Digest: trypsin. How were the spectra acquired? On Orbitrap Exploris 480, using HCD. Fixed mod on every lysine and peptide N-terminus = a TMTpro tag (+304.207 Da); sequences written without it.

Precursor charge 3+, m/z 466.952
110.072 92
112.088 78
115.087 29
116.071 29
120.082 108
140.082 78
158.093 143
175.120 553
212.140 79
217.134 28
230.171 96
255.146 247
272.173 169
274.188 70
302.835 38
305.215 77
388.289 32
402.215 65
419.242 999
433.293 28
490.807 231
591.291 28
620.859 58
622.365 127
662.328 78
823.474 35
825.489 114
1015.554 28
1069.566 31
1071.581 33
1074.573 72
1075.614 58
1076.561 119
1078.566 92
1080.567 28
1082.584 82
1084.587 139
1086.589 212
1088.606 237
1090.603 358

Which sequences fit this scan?
KAGDFPR
How sure: 0.99

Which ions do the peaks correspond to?
175.120 y1 | 272.173 y2 | 419.242 y3 | 591.291 y5 | 662.328 y6 | 433.293 b3++ | 490.807 b4++ | 158.093 y1-NH3 | 255.146 y2-NH3 | 402.215 y3-NH3 | 112.088 imm R-NH3 | 120.082 imm F | 305.215 tag ion